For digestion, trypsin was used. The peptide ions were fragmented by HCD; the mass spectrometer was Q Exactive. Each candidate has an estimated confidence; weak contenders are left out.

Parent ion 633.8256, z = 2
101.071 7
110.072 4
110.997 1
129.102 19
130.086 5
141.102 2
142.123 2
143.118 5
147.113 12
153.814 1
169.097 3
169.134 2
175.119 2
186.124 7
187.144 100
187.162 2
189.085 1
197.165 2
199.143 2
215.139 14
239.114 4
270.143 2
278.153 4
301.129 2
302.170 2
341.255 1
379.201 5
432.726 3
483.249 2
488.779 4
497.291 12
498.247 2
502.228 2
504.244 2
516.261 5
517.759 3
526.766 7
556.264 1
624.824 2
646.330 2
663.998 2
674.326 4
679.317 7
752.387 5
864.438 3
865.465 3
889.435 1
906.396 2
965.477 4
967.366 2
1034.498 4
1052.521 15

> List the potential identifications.
TISTK(cam)YHTMK (0.90)

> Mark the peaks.
imm(H)	110.072
y1-H2O	129.102
y1-NH3	130.086
y1	147.113
a2	187.144
internal ST	189.085
b2	215.139
internal HT	239.114
y2	278.153
internal YH	301.129
b3	302.170
y3	379.201
y6++	432.726
y7++	483.249
y4-H2O	498.247
y4	516.261
y8-H2O++	517.759
y8++	526.766
precursor-H2O++	624.824
y5	679.317
y6	864.438
y7	965.477
y8-H2O	1034.498
y8	1052.521

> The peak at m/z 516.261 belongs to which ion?
Identity of m/z 516.261: y4 - the last 4 residues (HTMK), charge 1+.

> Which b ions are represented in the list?
b2 and b3.